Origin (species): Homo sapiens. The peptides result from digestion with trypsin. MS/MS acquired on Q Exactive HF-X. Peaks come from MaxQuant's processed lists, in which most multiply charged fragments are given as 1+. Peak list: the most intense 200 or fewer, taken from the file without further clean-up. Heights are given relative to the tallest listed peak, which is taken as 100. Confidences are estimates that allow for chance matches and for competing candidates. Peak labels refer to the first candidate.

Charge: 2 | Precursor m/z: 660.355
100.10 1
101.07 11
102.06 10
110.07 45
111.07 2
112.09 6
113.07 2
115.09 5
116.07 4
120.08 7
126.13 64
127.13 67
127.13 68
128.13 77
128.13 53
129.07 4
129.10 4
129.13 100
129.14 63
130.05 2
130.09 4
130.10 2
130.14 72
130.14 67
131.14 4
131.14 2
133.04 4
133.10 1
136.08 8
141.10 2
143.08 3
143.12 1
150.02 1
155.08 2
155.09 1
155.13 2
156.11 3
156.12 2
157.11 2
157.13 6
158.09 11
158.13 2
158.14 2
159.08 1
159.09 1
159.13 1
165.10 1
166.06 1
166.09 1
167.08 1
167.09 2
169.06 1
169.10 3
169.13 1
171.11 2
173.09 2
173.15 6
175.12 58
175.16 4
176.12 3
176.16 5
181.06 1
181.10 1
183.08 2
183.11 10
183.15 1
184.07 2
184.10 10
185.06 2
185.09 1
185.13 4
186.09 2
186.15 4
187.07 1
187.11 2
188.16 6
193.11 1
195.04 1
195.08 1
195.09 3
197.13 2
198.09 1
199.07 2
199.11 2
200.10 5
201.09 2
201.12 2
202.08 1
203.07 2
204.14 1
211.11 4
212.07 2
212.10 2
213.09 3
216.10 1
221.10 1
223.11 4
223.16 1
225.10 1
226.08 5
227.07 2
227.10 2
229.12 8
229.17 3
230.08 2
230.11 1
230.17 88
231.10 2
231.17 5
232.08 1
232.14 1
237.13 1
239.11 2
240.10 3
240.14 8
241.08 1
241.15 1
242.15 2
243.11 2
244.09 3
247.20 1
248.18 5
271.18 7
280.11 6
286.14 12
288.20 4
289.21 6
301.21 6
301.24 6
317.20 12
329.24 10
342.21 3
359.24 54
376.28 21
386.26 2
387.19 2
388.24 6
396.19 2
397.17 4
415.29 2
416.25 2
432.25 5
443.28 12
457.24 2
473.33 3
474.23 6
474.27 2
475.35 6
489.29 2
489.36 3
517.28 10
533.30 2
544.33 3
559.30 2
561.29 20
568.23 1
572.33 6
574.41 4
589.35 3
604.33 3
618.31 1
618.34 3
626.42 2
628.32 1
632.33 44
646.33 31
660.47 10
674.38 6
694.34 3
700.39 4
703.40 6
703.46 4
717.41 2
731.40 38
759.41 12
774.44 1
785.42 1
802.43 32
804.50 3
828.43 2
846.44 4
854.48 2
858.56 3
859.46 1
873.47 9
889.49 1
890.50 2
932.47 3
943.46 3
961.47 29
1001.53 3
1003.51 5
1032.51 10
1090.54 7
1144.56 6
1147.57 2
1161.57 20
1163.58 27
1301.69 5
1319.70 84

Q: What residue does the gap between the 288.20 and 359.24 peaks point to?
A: The peaks are 71.04 apart, matching alanine (A) with residue mass 71.04.

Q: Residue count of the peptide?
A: 10 residues long.

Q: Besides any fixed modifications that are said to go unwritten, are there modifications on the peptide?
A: Yes (a TMT 6/10/11-plex tag on the N-terminus).

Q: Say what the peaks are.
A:
y1: 175.12
y2: 288.20
y3: 359.24
y4: 474.27
y6: 674.38
y8: 932.47
y9: 1003.51
b1: 317.20
b2: 388.24
b3: 517.28
b4: 646.33
b5: 759.41
b6: 846.44
b7: 961.47
b8: 1032.51
y1-H2O: 157.11
y1-NH3: 158.09
y2-NH3: 271.18
y3-NH3: 342.21
y4-NH3: 457.24
y7-H2O: 785.42
b4-H2O: 628.32
b6-H2O: 828.43
b7-H2O: 943.46
a1: 289.21
a3: 489.29
p: 1319.70
internal-ISDA: 387.19
imm. E: 102.06
imm. R-NH3: 112.09
tag ion: 230.17
reporter ion: 126.13
reporter ion: 127.13
reporter ion: 127.13
reporter ion: 128.13
reporter ion: 128.13
reporter ion: 129.13
reporter ion: 129.14
reporter ion: 130.14
reporter ion: 130.14
reporter ion: 131.14
reporter ion: 131.14
y1 M+1: 176.12
tag ion M+1: 231.17

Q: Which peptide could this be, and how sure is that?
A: (tmt)-SAEEISDAIR
Estimated confidence: firm